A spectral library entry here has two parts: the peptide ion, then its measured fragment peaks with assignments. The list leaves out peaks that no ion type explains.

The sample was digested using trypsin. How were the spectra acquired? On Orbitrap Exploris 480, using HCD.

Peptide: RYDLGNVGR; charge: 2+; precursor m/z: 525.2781
876.416  1302 "y8-NH3"
605.301  387 "b5"
548.284  292 "b4"
516.765  869 "parent-NH3++"
435.199  2830 "b3"
418.171  394 "b3-NH3"
331.209  9999 "y3"
320.170  287 "b2"
314.182  468 "y3-NH3"
286.140  229 "DLG internal"
232.140  180 "y2"
215.113  1126 "y2-NH3"
175.119  2189 "y1"
158.092  1120 "y1-NH3"
157.108  762 "y1-H2O"
136.076  367 "imm(Y)"
112.087  884 "imm(R-NH3)"
Match confidence: confident, 99%

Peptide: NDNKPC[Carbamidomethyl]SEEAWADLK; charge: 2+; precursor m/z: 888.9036
1517.602  1318 "b13"
1402.557  335 "b12"
1331.519  386 "b11"
1305.576  9999 "y11"
1287.546  375 "y11-H2O"
1208.515  566 "y10"
1145.456  943 "b10"
1128.438  270 "b10-NH3"
1074.431  419 "b9"
1048.490  543 "y9"
961.476  302 "y8"
945.366  260 "b8"
880.388  2375 "parent-NH3++"
879.908  687 "parent-H2O++"
832.411  803 "y7"
774.863  1794 "y13++ 13C"
774.364  1415 "y13++"
759.798  308 "b13++ 13C"
759.294  277 "b13++"
717.336  866 "y12++"
703.382  744 "y6"
674.247  427 "PC[Carbamidomethyl]SEEA internal"
653.296  637 "y11++"
632.342  943 "y5"
573.236  285 "b10++"
474.164  266 "PC[Carbamidomethyl]SE internal"
472.213  732 "b4"
455.189  1776 "b4-NH3"
454.207  374 "b4-H2O"
446.261  1257 "y4"
375.223  1110 "y3"
344.119  1314 "b3"
327.091  524 "b3-NH3"
260.197  3558 "y2"
243.145  1906 "NK internal"
242.187  278 "y2-H2O"
230.077  3295 "b2"
213.050  234 "b2-NH3"
202.081  409 "a2"
159.092  1132 "imm(W)"
147.113  1873 "y1"
130.086  657 "y1-NH3"
129.102  4045 "y1-H2O"
Match confidence: probable, 90%

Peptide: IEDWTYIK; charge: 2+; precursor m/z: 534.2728
954.457  8882 "y7"
936.448  1270 "y7-H2O"
825.415  9737 "y6"
710.388  2788 "y5"
423.261  1707 "y3"
358.162  1076 "b3"
260.197  1947 "y2"
243.134  3894 "b2"
215.139  9497 "a2"
159.092  950 "imm(W)"
147.113  6720 "y1"
136.076  4947 "imm(Y)"
130.086  2912 "y1-NH3"
129.102  9999 "y1-H2O"
102.055  2477 "imm(E)"
Match confidence: confident, 99%